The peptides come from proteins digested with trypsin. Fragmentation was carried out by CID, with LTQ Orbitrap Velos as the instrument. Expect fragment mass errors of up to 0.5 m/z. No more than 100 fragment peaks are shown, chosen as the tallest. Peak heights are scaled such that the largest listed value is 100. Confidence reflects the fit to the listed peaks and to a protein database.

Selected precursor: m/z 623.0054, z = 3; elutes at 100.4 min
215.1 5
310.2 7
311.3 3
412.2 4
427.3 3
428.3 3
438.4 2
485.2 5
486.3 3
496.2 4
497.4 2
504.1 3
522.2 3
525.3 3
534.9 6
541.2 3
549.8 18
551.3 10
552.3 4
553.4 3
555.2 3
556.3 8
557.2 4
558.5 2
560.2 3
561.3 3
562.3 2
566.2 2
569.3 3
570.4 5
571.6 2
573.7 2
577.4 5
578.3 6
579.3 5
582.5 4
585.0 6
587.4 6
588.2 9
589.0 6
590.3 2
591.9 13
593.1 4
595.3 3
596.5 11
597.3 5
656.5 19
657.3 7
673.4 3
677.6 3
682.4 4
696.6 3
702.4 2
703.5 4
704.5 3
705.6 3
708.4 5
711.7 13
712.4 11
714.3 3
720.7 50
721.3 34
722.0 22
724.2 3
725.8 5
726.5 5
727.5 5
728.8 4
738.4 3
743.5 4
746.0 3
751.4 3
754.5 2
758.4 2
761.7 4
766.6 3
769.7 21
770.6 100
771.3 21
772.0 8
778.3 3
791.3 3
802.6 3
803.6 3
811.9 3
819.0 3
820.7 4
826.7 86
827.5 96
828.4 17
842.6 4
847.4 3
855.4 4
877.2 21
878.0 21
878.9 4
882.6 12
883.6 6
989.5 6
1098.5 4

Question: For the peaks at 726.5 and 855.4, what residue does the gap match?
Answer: For a gap of 128.9, the match is glutamate (E), with residue mass 129.0.

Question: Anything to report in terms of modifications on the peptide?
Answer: Yes, it is modified: a heavy SILAC label on R17.

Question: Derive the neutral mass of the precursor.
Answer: M = (m/z − 1.00728) × 3 = 1865.994 Da.

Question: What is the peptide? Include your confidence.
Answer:
1. ITIVENVGSVEGLAYHR(+10.01), confident, 99%

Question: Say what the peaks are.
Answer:
485.2: y3
726.5: y6
855.4: y7
549.8: y10++
720.7: y13++
770.6: y14++
427.3: b4
769.7: b7
656.5: y12++ or b13++
826.7: b8 or y15++

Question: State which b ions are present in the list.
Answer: b4 and b7.

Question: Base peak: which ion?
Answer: The peak at m/z 770.6 comes from y14++, that is, the last 14 residues (VENVGSVEGLAYHR), charge 2+.

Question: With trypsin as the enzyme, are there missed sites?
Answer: None.